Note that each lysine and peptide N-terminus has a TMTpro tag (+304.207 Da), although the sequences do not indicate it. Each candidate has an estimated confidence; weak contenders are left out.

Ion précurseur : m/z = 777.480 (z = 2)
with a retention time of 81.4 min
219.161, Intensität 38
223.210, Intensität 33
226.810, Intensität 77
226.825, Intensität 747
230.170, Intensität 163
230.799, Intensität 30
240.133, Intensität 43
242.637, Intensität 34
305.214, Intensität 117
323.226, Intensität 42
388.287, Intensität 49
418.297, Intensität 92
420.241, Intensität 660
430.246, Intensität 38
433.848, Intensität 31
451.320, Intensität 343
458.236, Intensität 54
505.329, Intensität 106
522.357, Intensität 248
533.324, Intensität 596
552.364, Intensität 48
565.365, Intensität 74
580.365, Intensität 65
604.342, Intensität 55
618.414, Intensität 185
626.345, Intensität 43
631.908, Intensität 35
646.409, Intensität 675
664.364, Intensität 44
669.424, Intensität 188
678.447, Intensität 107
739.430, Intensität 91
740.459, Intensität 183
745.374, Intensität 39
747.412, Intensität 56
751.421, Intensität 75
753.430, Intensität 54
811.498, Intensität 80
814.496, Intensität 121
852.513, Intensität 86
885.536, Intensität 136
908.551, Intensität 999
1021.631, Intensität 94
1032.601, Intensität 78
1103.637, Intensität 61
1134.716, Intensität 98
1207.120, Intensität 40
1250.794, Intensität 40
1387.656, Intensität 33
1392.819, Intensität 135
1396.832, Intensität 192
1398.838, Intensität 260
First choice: N(+0.98)LLPAAFAK (0.99)
Mods: deamidation on N1
Molecular formula: C61[13C]14H122N12[15N]4O18
Cleavages seen: 8 of 8
Assignments: 240.133: int(PAA); 305.214: cleaved tag; 420.241: b(1); 451.320: y(1); 458.236: int(PAAFA); 505.329: a(2); 522.357: y(2); 533.324: b(2); 618.414: a(3); 646.409: b(3); 669.424: y(3); 740.459: y(4); 811.498: y(5); 814.496: b(5); 885.536: b(6); 908.551: y(6); 1021.631: y(7); 1032.601: b(7); 1103.637: b(8); 1134.716: y(8)

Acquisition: The protease used was trypsin. Spectra were acquired on Orbitrap Fusion Lumos.